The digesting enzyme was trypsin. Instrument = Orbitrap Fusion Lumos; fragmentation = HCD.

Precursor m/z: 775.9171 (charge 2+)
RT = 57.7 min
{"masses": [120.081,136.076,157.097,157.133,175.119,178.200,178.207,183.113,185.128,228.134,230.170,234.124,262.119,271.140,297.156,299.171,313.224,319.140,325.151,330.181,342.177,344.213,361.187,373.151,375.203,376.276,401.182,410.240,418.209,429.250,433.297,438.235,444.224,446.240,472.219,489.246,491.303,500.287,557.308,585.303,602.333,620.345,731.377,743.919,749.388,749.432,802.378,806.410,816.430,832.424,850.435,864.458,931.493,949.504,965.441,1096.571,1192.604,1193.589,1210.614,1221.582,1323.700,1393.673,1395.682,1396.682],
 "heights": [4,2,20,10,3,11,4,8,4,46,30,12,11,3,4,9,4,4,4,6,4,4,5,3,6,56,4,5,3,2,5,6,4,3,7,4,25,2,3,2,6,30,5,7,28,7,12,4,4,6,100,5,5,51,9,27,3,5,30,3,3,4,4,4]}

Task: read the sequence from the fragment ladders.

The neutral mass of the precursor (m/z 775.9171, 2+) is 1549.820 Da.

y series from the C-terminal end, starting value H2O + H+ (19.018):
y1 376.276: +357.258 = K(+229.16)
y2 491.303: +115.027 = D
y3 620.345: +129.042 = E
y4 749.388: +129.043 = E
y5 850.435: +101.047 = T
y6 949.504: +99.069 = V
y7 1096.571: +147.067 = F
y8 1210.614: +114.043 = N
y9 1323.700: +113.086 = L/I
The last y ion falls 227.13 short of MH+, which corresponds to possibly A + R, or L/I + N, or Q + V

b series (read from the N-terminus; start 1.007, a proton):
b? 157.097: +156.090 = possibly R, or G + V
b? 228.134: +71.037 = A
b? 602.333: +374.199 = a gap, left open
b? 931.493: +329.160 = a gap, left open
What remains between the final b ion and the whole peptide (MH+, less water)? 601.32 = a gap, left open

Together the steps give <gap 156.090>ALNFVTEEDK(+229.16), with each open stretch written as its mass. L stands for leucine or isoleucine, which have the same mass.

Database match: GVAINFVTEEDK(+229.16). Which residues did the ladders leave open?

156.090 = GV (calculated 156.090)
Peptide mass: 1549.819 Da (calculated).

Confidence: 99%
Interpreted peaks:
  120.08 Imm-F
  157.10 b2
  157.13 int AI-CO
  185.13 int AI
  228.13 b3
  230.17 cleaved tag
  234.12 int NF-CO
  262.12 int NF
  299.17 int AIN
  361.19 int NFV
  375.20 int INF
  376.28 y1
  438.24 b5-NH3
  446.24 int AINF
  491.30 y2
  585.30 b6-NH3
  602.33 b6
  620.35 y3
  731.38 y4-H2O
  749.39 y4
  832.42 y5-H2O
  850.44 y5
  931.49 b9
  949.50 y6
  1096.57 y7
  1192.60 y8-H2O
  1193.59 y8-NH3
  1210.61 y8
  1323.70 y9